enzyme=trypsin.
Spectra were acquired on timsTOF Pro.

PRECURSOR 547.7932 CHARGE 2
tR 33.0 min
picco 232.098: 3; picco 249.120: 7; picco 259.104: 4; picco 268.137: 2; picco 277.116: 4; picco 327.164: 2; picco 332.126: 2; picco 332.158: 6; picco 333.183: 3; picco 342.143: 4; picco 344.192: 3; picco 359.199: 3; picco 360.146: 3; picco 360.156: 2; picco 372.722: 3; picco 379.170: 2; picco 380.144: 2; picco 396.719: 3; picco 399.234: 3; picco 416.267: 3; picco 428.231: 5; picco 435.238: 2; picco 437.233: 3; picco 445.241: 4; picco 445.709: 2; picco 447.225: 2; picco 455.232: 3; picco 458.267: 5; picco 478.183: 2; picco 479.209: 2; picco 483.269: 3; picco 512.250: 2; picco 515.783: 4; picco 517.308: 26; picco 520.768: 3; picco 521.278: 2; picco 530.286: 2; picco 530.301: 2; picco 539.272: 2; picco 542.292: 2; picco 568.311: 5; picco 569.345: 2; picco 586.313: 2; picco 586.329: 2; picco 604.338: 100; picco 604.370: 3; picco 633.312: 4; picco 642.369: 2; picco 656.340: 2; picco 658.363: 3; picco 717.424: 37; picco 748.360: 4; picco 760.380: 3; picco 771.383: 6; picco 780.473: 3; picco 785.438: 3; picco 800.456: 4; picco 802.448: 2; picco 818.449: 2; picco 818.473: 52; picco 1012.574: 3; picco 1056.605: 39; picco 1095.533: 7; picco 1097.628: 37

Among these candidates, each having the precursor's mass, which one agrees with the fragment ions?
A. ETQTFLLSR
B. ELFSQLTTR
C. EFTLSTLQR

C
Looking at matched b and y ions, we get 1 for A, 1 for B and 7 for C.

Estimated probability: 99%
Assigned peaks:
| m/z | ion |
|---|---|
| 249.120 | a2 |
| 259.104 | b2-H2O |
| 277.116 | b2 |
| 360.156 | b3-H2O |
| 399.234 | y3-NH3 |
| 416.267 | y3 |
| 483.269 | y8++ |
| 517.308 | y4 |
| 539.272 | prec-NH3++ |
| 586.329 | y5-H2O |
| 604.338 | y5 |
| 717.424 | y6 |
| 800.456 | y7-H2O |
| 818.473 | y7 |